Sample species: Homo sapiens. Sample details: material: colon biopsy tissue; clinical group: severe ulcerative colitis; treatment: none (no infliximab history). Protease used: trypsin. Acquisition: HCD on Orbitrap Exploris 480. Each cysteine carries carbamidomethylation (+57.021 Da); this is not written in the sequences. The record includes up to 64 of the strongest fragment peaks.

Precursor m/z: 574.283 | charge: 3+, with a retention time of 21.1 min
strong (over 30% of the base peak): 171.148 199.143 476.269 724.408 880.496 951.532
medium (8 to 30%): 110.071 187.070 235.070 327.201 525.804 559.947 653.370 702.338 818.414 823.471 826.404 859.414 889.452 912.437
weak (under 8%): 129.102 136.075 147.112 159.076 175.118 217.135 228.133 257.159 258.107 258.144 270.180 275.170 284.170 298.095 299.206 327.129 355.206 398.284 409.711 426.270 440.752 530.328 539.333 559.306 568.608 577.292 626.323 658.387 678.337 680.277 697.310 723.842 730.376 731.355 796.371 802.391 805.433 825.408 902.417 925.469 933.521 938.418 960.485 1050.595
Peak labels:
- 147.11: y1
- 275.17: y2
- 626.32: y5
- 826.40: y7
- 925.47: y8
- 577.29: y10²⁺
- 298.10: b2
- 697.31: b5
- 796.37: b6
- 723.84: b12²⁺
- 129.10: y1-H2O
- 257.16: y2-H2O
- 258.14: y2-NH3
- 680.28: b5-NH3
- 568.61: parent-NH3³⁺
- 110.07: H immonium
Leading candidate: HCVK(carb)EVVEAHVDQK
Assignment confidence: 0.30
Neutral mass: 1719.827 Da